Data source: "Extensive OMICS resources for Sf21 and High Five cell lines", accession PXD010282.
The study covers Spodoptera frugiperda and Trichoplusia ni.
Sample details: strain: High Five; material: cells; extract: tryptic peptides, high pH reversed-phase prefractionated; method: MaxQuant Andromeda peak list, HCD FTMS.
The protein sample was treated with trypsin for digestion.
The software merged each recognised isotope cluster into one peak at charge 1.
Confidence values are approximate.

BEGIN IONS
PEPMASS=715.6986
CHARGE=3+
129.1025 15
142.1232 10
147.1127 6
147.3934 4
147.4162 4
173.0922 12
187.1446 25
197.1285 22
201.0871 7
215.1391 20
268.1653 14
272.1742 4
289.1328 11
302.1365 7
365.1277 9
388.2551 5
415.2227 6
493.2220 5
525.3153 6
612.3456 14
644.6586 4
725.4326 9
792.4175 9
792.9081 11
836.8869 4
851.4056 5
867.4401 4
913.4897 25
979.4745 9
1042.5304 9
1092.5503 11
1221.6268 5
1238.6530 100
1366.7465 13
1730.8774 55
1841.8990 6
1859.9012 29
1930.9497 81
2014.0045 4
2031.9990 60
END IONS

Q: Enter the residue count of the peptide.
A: It contains 19 residues.

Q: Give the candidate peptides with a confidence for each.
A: ITAEFGC(+57.02)KPVEGMLSHQLK
Conf.: 99%
Competing matches: n/a

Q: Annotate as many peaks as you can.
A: 147.1127 y1 | 388.2551 y3 | 525.3153 y4 | 612.3456 y5 | 725.4326 y6 | 913.4897 y8 | 1042.5304 y9 | 1238.6530 y11 | 1366.7465 y12 | 792.4175 y14^2+ | 1730.8774 y15 | 1859.9012 y16 | 1930.9497 y17 | 2031.9990 y18 | 215.1391 b2 | 415.2227 b4 | 129.1025 y1-18 | 1221.6268 y11-17 | 1841.8990 y16-18 | 2014.0045 y18-18 | 197.1285 b2-18 | 268.1653 b3-18 | 187.1446 a2 | 173.0922 int TA | 201.0871 int AE | 289.1328 int C(+57.02)K | 302.1365 int TAE | 365.1277 int FGC(+57.02) | 493.2220 int FGC(+57.02)K

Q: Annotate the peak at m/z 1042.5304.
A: The m/z 1042.5304 peak is y9, meaning the last 9 residues (EGMLSHQLK), charge 1+.

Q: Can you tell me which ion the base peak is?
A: For m/z 1238.6530, the assignment is y11: the last 11 residues (PVEGMLSHQLK), charge 1+.